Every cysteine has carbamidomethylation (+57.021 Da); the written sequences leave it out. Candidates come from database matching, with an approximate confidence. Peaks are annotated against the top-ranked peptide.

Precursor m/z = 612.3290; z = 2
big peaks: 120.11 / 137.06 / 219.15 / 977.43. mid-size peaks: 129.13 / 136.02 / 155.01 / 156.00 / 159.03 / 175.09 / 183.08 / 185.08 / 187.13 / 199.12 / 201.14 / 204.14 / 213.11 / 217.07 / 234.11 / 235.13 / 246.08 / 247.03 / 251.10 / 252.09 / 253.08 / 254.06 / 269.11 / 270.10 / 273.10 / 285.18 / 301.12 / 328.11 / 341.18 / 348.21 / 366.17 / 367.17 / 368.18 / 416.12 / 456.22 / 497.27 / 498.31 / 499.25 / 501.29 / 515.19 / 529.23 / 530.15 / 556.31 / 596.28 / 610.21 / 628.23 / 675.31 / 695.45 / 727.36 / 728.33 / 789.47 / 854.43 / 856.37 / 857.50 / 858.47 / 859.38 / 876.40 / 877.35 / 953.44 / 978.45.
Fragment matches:
- imm Y, 136.02
- y1-H2O, 137.06
- y1, 155.01
- a2, 201.14
- y2-H2O, 251.10
- y2-NH3, 252.09
- y2, 269.11
- b3-H2O or y6²⁺, 348.21
- b3, 366.17
- y3, 368.18
- y4, 497.27
- y8²⁺, 498.31
- a4, 501.29
- b4, 529.23
- y5, 596.28
- b5-H2O, 610.21
- b5, 628.23
- y6, 695.45
- b6, 727.36
- b6 M+1, 728.33
- b7, 856.37
- y7, 858.47
- y7 M+1, 859.38
First choice: IDHYVVEVNK[Label:13C(6)15N(2)]
Est. probability: 0.99
Mods: a heavy SILAC label on K10 | Monoisotopic mass: 1222.6437 Da | Error: -0.2 ppm | Bonds covered: 8 of 9 | Species: Homo sapiens

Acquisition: Derived from Homo sapiens. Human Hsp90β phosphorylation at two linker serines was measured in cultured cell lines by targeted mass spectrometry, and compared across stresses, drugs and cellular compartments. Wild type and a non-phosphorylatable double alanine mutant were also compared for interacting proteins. Data were collected on Orbitrap Fusion. The fragment scans are low resolution (about ±0.5 m/z).